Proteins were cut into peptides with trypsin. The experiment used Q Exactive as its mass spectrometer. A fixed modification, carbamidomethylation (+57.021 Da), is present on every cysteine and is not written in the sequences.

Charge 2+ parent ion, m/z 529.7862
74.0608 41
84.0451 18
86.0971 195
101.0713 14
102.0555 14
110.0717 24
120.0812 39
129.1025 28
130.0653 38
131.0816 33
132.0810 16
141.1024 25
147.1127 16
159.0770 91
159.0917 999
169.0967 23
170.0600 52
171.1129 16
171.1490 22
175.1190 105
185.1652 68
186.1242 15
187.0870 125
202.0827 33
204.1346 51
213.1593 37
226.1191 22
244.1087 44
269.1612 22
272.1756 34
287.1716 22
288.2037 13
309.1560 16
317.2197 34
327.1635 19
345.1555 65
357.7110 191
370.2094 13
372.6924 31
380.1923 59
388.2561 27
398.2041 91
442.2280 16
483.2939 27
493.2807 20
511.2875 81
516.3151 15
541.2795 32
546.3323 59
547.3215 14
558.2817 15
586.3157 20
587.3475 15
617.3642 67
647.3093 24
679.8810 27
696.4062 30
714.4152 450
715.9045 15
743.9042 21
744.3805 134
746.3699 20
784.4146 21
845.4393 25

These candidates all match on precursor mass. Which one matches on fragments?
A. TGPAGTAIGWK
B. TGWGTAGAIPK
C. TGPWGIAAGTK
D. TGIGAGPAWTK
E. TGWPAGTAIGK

Final answer: E, TGWPAGTAIGK. Matched b and y ions by option: 3 for A, 5 for B, 3 for C, 2 for D and 10 for E.

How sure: 99%
Explained peaks: a_1+ = 74.0608, Imm-L/I = 86.0971, y_1-H2O+ = 129.1025, a_2+ = 131.0816, internal-PA-CO = 141.1024, y_1+ = 147.1127, b_2+ = 159.0770, Imm-W = 159.0917, internal-PA = 169.0967, internal-IG = 171.1129, y_2-H2O+ = 186.1242, y_2+ = 204.1346, internal-PAG = 226.1191, internal-GW = 244.1087, y_3+ = 317.2197, b_3+ = 345.1555, y_8++ = 357.7110, y_4+ = 388.2561, internal-PAGTA = 398.2041, internal-PAGTAI = 511.2875, y_6+ = 546.3323, y_7+ = 617.3642, y_8-H2O+ = 696.4062, y_8+ = 714.4152